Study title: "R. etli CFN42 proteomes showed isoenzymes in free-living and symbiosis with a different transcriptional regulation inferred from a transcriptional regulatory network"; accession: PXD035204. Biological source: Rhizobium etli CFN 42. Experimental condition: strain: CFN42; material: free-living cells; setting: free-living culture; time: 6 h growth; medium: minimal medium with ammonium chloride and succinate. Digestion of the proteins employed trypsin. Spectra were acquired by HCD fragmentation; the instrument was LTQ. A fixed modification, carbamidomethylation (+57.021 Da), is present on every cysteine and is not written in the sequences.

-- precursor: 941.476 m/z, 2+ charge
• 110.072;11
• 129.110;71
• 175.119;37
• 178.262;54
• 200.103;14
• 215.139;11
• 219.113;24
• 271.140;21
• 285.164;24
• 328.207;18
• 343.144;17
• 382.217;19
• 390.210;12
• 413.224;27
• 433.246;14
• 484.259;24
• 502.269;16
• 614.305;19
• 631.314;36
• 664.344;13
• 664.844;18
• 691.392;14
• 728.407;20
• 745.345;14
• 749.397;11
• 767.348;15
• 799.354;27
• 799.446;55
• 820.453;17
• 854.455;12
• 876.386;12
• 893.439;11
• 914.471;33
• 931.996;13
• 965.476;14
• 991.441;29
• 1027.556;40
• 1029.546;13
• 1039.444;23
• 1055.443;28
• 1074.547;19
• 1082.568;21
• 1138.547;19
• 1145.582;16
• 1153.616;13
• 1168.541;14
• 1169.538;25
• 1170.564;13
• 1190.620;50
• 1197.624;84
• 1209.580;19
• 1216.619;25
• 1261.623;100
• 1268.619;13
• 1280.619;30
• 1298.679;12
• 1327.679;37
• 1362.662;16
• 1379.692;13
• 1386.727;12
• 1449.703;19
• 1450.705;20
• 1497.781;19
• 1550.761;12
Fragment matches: y1 175.119 | y9 965.476 | y12 1261.623 | y12^2 631.314 | y13 1362.662 | y14 1449.703 | y15 1550.761 | b2 219.113 | b4 433.246 | y12-CH4SO 1197.624 | y13-CH4SO 1298.679 | b5-H2O 502.269 | y14 13C 1450.705
Call: FAITSTPAQM(+15.99)EATSALAR
Confidence: high
PTMs: oxidation on M10 | Formula: C80H132N22O28S | Bonds covered: 7 of 17 | Measured neutral mass: 1880.937 Da